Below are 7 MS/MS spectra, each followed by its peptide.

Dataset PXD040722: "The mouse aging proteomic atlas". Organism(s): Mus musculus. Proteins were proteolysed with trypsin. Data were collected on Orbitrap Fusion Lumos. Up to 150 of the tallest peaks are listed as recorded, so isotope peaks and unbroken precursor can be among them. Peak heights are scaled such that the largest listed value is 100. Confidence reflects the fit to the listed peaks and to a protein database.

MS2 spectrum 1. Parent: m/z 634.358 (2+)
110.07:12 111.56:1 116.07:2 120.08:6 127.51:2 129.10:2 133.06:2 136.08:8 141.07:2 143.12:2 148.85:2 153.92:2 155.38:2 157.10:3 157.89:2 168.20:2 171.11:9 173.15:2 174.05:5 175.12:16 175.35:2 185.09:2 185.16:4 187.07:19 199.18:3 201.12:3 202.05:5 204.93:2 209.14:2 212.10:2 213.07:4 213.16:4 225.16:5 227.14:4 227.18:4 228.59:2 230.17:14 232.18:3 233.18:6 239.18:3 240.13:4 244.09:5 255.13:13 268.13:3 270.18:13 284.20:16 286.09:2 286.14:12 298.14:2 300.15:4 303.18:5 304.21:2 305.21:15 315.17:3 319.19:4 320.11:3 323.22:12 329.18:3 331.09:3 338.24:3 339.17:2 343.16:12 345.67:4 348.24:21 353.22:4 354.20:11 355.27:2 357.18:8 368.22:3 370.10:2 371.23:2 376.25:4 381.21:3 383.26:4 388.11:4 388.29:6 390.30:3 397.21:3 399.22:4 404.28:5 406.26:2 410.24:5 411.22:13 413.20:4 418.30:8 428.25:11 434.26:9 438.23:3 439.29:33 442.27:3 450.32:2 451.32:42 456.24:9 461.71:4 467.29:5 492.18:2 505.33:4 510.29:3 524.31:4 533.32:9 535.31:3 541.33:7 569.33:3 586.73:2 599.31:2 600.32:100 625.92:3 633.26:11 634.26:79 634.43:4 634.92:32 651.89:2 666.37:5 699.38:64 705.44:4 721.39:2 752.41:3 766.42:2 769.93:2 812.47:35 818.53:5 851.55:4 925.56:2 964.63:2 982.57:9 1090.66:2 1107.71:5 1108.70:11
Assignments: 451.32: y1 +K[+304.2071], 600.32: y2 +C[+45.9877], 699.38: y3 +V, 812.47: y4 +L, 925.56: y5 +L, 982.57: y6 +G, 187.07: b2 +GE, 286.14: b3 +V, 343.16: b4 +G, 456.24: b5 +L, 569.33: b6 +L, 268.13: b3-H2O, 438.23: b5-H2O, 315.17: a4, 428.25: a5, 541.33: a6, 270.18: int(VGL), 284.20: int(GLL), 383.26: int(VGLL), 399.22: int(EVGL), 305.21: whole tag
Top hit: GEVGLLVC[+45.9877]K[+304.2071]
Reliability: very likely, 90%
Organism: Mus musculus | Neutral mass: 1266.701 Da

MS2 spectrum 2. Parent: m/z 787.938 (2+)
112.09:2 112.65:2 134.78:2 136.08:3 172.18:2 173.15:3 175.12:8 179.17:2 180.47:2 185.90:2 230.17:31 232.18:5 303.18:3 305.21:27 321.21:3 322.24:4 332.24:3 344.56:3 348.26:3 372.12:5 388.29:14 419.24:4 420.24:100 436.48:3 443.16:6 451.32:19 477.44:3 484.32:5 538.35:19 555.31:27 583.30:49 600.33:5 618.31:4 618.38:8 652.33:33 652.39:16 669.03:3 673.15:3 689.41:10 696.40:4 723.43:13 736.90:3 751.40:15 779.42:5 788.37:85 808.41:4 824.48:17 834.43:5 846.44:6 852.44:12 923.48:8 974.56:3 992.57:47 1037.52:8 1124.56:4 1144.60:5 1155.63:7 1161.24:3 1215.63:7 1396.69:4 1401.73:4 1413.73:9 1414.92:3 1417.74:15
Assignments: 451.32: y1 +K(+304.21), 538.35: y2 +S, 652.39: y3 +N, 723.43: y4 +A, 824.48: y5 +T, 992.57: y7 +S(-18.01)V, 1155.63: y8 +Y, 420.24: b1 +(+304.21)-D, 583.30: b2 +Y, 652.33: b3 +S(-18.01), 751.40: b4 +V, 852.44: b5 +T, 923.48: b6 +A, 1037.52: b7 +N, 1124.56: b8 +S, 974.56: y7-H2O, 834.43: b5-H2O, 555.31: a2, 779.42: p-NH3²⁺, 136.08: imm Y, 305.21: whole tag
Top hit: (+304.21)-DYS(-18.01)VTANSK(+304.21)
Reliability: very likely, 90%
Molecular formula: C57[13C]14H113N13[15N]4O22 | Organism: Mus musculus | Neutral mass: 1573.861 Da

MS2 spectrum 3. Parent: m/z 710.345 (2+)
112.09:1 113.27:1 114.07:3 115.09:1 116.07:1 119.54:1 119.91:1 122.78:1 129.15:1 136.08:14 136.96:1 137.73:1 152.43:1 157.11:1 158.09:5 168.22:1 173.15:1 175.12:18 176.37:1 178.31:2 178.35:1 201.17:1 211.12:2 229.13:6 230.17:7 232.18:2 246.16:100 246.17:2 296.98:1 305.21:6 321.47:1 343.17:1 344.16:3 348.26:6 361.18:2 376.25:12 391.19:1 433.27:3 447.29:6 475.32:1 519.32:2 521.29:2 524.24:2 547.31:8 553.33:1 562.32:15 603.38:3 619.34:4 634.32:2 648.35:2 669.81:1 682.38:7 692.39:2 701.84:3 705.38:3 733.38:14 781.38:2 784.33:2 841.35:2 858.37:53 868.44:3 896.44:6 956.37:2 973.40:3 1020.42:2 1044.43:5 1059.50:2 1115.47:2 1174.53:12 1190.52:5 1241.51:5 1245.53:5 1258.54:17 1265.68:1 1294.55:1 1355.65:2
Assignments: 175.12: y1 +R, 246.16: y2 +A, 361.18: y3 +N(+0.98), 524.24: y4 +Y, 344.16: y5²⁺ +Y, 858.37: y7 +GN, 973.40: y8 +D, 1044.43: y9 +A, 376.25: b1 +(+304.21)-A, 447.29: b2 +A, 562.32: b3 +D, 619.34: b4 +G, 733.38: b5 +N, 896.44: b6 +Y, 1059.50: b7 +Y, 1174.53: b8 +N(+0.98), 157.11: y1-H2O, 158.09: y1-NH3, 229.13: y2-NH3, 343.17: y3-H2O, 784.33: y6-NH3, 841.35: y7-NH3, 956.37: y8-NH3, 348.26: a1, 705.38: a5, 868.44: a6, 112.09: imm R-NH3, 136.08: imm Y, 305.21: whole tag
Top hit: (+304.21)-AADGNYYN(+0.98)AR
Reliability: near certain, 99%
Molecular formula: C55[13C]7H91N15[15N]2O21 | Organism: Mus musculus | Neutral mass: 1418.675 Da

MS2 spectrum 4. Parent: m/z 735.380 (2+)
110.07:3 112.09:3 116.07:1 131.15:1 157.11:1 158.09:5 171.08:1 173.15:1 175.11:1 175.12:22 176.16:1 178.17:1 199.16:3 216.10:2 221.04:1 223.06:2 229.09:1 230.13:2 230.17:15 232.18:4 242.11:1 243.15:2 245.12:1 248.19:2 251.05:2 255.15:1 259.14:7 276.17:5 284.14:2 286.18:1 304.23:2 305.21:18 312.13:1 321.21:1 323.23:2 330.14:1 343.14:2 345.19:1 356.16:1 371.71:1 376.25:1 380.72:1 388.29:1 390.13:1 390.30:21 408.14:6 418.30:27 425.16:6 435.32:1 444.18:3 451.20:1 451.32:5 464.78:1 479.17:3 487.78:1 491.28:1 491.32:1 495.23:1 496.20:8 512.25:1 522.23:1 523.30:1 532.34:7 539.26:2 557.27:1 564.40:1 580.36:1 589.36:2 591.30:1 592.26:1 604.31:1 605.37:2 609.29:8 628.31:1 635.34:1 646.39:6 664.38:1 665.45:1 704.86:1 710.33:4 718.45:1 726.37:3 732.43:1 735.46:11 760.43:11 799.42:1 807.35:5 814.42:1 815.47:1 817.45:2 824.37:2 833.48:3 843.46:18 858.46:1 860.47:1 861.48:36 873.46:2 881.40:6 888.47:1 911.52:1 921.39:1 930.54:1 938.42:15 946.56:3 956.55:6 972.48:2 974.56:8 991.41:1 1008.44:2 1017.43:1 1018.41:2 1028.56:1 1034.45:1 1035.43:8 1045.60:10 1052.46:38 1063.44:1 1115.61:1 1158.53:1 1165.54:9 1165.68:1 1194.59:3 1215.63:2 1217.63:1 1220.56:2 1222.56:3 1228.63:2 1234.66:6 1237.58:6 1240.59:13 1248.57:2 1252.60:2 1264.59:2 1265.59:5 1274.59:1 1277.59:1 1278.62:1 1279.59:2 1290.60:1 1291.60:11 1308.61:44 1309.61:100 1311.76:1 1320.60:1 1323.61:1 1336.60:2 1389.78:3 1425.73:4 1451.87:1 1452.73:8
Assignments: 175.12: y1 +R, 276.17: y2 +T, 425.16: y3 +C[+45.9877], 496.20: y4 +A, 609.29: y5 +L, 710.33: y6 +T, 824.37: y7 +N, 881.40: y8 +G, 938.42: y9 +G, 1052.46: y10 +N, 418.30: b1 +[+304.2071]-I, 532.34: b2 +N, 589.36: b3 +G, 646.39: b4 +G, 760.43: b5 +N, 861.48: b6 +T, 974.56: b7 +L, 1045.60: b8 +A, 1194.59: b9 +C[+45.9877], 157.11: y1-H2O, 158.09: y1-NH3, 259.14: y2-NH3, 408.14: y3-NH3, 479.17: y4-NH3, 592.26: y5-NH3, 807.35: y7-NH3, 921.39: y9-NH3, 1034.45: y10-H2O, 1035.43: y10-NH3, 843.46: b6-H2O, 956.55: b7-H2O, 1028.56: b8-NH3, 1278.62: b10-NH3, 390.30: a1, 732.43: a5, 833.48: a6, 946.56: a7, 726.37: p-H2O²⁺, 216.10: int(NT), 221.04: int(AC[+45.9877]), 223.06: int(C[+45.9877]T-CO), 229.09: int(NGG), 251.05: int(C[+45.9877]T), 286.18: int(TLA), 330.14: int(GGNT), 343.14: int(NGGN), 112.09: imm R-NH3, 305.21: whole tag
Top hit: [+304.2071]-INGGNTLAC[+45.9877]TR
Reliability: very likely, 90%
Organism: Mus musculus | Neutral mass: 1468.745 Da

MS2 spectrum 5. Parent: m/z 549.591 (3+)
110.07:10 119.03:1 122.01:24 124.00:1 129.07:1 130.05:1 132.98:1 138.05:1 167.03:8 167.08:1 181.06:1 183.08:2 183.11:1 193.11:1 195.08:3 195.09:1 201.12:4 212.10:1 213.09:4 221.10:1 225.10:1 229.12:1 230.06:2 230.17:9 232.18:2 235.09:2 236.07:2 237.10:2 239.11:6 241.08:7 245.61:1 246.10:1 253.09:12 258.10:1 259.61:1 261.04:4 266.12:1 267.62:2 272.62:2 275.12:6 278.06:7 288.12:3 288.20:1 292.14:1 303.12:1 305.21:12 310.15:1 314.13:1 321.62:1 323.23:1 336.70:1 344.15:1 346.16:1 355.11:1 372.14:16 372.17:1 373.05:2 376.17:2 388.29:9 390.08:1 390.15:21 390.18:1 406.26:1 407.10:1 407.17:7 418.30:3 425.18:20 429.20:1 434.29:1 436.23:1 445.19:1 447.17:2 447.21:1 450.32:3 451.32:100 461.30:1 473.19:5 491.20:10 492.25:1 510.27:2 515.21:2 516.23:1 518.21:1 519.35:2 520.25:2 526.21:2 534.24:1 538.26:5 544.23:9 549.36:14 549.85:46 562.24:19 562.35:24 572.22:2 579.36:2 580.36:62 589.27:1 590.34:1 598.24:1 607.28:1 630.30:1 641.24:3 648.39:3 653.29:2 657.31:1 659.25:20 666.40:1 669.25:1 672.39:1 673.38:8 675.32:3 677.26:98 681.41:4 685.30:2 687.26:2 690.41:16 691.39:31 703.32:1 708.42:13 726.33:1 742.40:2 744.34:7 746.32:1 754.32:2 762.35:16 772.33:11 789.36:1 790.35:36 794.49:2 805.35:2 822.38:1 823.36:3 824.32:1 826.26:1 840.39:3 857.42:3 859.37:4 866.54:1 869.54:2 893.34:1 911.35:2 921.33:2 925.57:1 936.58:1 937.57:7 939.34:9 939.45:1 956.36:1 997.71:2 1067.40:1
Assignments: 451.32: y1 +K[+304.2071], 580.36: y2 +E, 708.42: y3 +Q, 857.42: y4 +C[+45.9877], 253.09: b2 +DH, 390.15: b3 +H, 491.20: b4 +T, 246.10: b4²⁺, 562.24: b5 +A, 677.26: b6 +D, 790.35: b7 +L, 939.34: b8 +C[+45.9877], 1067.40: b9 +Q, 434.29: y1-NH3, 562.35: y2-H2O, 690.41: y3-H2O, 691.39: y3-NH3, 840.39: y4-NH3, 372.14: b3-H2O, 473.19: b4-H2O, 237.10: b4-H2O²⁺, 544.23: b5-H2O, 272.62: b5-H2O²⁺, 659.25: b6-H2O, 772.33: b7-H2O, 921.33: b8-H2O, 225.10: a2, 534.24: a5, 762.35: a7, 911.35: a8, 201.12: int(DL-CO), 221.10: int(HT-H2O), 229.12: int(DL), 239.11: int(HT), 275.12: int(HH), 278.06: int(C[+45.9877]Q), 288.12: int(TAD), 292.14: int(HTA-H2O), 310.15: int(HTA), 376.17: int(HHT), 407.10: int(C[+45.9877]QE), 425.18: int(HTAD), 447.21: int(HHTA), 110.07: imm H, 305.21: whole tag
Top hit: DHHTADLC[+45.9877]QEK[+304.2071]
Reliability: very likely, 90%
Organism: Mus musculus | Neutral mass: 1645.751 Da

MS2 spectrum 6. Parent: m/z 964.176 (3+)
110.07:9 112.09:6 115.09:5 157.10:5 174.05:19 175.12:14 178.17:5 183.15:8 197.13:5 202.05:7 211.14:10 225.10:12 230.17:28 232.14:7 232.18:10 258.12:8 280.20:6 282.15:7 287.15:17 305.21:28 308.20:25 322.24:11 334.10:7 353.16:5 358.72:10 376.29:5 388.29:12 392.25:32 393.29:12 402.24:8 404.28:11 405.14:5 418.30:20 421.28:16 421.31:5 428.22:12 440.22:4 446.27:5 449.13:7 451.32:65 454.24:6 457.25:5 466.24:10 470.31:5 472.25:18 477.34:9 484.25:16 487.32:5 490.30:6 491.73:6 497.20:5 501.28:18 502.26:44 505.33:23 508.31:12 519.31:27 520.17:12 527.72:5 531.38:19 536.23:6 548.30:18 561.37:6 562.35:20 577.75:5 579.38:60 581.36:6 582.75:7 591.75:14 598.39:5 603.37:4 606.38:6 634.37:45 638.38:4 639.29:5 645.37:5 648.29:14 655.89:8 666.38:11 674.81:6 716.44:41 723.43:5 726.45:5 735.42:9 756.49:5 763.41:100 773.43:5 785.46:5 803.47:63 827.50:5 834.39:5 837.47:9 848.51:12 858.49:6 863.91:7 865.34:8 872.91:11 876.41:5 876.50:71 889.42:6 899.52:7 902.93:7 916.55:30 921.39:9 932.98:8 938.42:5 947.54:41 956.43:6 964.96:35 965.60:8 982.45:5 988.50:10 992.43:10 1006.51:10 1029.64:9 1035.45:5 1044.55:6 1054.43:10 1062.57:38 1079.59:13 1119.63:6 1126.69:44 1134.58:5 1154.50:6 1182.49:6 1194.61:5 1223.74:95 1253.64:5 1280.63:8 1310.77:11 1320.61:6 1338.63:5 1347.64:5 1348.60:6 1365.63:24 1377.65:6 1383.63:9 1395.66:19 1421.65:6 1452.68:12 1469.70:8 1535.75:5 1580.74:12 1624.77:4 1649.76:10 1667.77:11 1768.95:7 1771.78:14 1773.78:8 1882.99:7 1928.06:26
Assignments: 451.32: y1 +K(+304.21), 579.38: y2 +Q, 716.44: y3 +H, 358.72: y3²⁺, 803.47: y4 +S, 402.24: y4²⁺, 916.55: y5 +I, 1029.64: y6 +I, 1126.69: y7 +P, 1223.74: y8 +P, 1310.77: y9 +S, 655.89: y9²⁺, 392.25: b1 +(+304.21)-S, 505.33: b2 +I, 634.37: b3 +E, 763.41: b4 +E, 876.50: b5 +L, 947.54: b6 +A, 1062.57: b7 +D, 1280.63: b8 +W(+31.99), 1395.66: b9 +D, 1452.68: b10 +G, 1580.74: b11 +Q, 1667.77: b12 +S, 561.37: y2-H2O, 562.35: y2-NH3, 785.46: y4-H2O, 899.52: y5-NH3, 603.37: y8-H2O²⁺, 487.32: b2-H2O, 858.49: b5-H2O, 1044.55: b7-H2O, 1377.65: b9-H2O, 1649.76: b12-H2O, 477.34: a2, 606.38: a3, 735.42: a4, 848.51: a5, 183.15: int(PI-CO), 211.14: int(PI), 225.10: int(SH), 282.15: int(SPP), 308.20: int(PPI), 334.10: int(DW(+31.99)), 353.16: int(SHQ), 405.14: int(ADW(+31.99)), 421.28: int(PPII), 449.13: int(DW(+31.99)D), 466.24: int(ISHQ), 508.31: int(PPIIS), 520.17: int(ADW(+31.99)D), 645.37: int(PPIISH), 110.07: imm H, 305.21: whole tag
Top hit: (+304.21)-SIEELADW(+31.99)DGQSPPIISHQK(+304.21)
Reliability: very likely, 90%
Molecular formula: C115[13C]14H202N28[15N]4O42 | Organism: Mus musculus | Neutral mass: 2889.506 Da

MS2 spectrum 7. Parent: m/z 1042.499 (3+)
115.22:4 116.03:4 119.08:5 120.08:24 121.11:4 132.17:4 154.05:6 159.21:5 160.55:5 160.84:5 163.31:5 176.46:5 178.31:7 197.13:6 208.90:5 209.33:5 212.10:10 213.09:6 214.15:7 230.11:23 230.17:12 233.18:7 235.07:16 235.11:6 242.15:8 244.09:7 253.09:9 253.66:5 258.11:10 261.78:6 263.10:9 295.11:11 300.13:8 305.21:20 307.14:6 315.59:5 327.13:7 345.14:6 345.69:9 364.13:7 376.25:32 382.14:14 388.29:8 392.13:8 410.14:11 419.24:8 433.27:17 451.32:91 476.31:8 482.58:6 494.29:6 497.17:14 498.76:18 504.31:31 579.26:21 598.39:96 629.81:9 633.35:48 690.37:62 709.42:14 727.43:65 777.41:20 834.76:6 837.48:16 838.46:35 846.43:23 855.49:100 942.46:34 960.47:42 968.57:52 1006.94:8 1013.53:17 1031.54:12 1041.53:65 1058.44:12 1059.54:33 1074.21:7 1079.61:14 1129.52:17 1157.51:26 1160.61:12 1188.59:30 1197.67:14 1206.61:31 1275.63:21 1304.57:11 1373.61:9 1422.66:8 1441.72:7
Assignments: 451.32: y1 +K(+304.21), 598.39: y2 +F, 727.43: y3 +E, 855.49: y4 +Q, 968.57: y5 +I, 1197.67: y7 +TQ, 376.25: b1 +(+304.21)-A, 433.27: b2 +G, 504.31: b3 +A, 633.35: b4 +E, 690.37: b5 +G, 777.41: b6 +S, 1157.51: b9 +S(+79.97)NV, 1304.57: b10 +F, 709.42: y3-H2O, 837.48: y4-H2O, 838.46: y4-NH3, 419.24: y4-H2O²⁺, 1079.61: y6-NH3, 846.43: b7-H3PO4, 960.47: b8-H3PO4, 1059.54: b9-H3PO4, 1206.61: b10-H3PO4, 1373.61: b11-H2O, 476.31: a3, 1129.52: a9, 212.10: int(QT-H2O), 214.15: int(QI-CO), 230.11: int(QT), 235.07: int(SM(+15.99)), 235.11: int(FS), 242.15: int(QI), 244.09: int(DQ), 258.11: int(QE), 263.10: int(FD), 295.11: int(M(+15.99)F), 327.13: int(DQT-H2O), 345.14: int(DQT), 364.13: int(FSM(+15.99)-H2O), 382.14: int(FSM(+15.99)), 410.14: int(M(+15.99)FD), 497.17: int(SM(+15.99)FD), 120.08: imm F, 305.21: whole tag
Top hit: (+304.21)-AGAEGSS(+79.97)NVFSM(+15.99)FDQTQIQEFK(+304.21)
Reliability: very likely, 95%
Molecular formula: C121[13C]14H208N29[15N]4O47PS | Organism: Mus musculus | Neutral mass: 3124.475 Da